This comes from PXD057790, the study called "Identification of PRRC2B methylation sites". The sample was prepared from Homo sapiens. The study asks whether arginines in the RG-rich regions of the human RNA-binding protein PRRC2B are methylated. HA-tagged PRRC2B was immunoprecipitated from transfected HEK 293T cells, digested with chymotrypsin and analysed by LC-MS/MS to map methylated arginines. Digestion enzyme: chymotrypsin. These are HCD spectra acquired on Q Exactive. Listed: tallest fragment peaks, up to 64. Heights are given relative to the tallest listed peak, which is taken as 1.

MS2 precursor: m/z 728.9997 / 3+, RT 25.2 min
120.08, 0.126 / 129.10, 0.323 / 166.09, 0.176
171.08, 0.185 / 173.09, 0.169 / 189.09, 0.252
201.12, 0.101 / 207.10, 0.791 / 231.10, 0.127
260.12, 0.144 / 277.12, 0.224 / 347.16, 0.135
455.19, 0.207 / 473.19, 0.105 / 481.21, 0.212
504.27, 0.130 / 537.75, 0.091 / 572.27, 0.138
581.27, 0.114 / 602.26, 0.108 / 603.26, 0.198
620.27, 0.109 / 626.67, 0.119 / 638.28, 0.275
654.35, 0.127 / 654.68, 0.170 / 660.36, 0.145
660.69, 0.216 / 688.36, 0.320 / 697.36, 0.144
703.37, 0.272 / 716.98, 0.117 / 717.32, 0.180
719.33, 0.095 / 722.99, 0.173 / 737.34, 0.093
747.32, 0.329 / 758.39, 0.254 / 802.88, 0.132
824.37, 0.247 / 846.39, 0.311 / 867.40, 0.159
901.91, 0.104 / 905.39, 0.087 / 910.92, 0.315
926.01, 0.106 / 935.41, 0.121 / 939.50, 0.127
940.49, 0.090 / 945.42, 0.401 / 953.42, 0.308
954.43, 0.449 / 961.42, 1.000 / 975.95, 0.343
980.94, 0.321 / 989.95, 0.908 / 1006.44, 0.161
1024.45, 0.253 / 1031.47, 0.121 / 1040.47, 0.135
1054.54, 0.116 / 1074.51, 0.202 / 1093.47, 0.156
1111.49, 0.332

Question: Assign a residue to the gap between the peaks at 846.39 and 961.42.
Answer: The gap equals 115.03 and corresponds to aspartate (D), which has a residue mass of 115.03.

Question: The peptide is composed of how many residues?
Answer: The peptide has 22 residues.

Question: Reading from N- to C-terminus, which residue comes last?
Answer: The residue is serine (S).

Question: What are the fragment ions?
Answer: 207.10 [y2], 737.34 [y7], 824.37 [y8], 953.42 [y9], 1024.45 [y10], 1111.49 [y11], 747.32 [b8], 846.39 [b9], 961.42 [b10], 481.21 [b10++], 1074.51 [b11], 537.75 [b11++], 581.27 [b12++], 802.88 [b16++], 867.40 [b17++], 910.92 [b18++], 954.43 [b19++], 989.95 [b20++], 1040.47 [b21++], 189.09 [y2-H2O], 260.12 [y3-H2O], 347.16 [y4-H2O], 719.33 [y7-H2O], 935.41 [y9-H2O], 1006.44 [y10-H2O], 1093.47 [y11-H2O], 572.27 [b12-H2O++], 901.91 [b18-H2O++], 945.42 [b19-H2O++], 980.94 [b20-H2O++], 1031.47 [b21-H2O++], 722.99 [prec-H2O+++], 173.09 [internal-AT], 201.12 [internal-LS]

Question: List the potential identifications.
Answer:
#1 KSSQGDSGVDLSAESRESSATS (prob. 99%)

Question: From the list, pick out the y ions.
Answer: y2, y7, y8, y9, y10 and y11.

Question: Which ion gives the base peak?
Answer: The peak at m/z 961.42 belongs to b10, i.e. the first 10 residues (KSSQGDSGVD), charge 1+.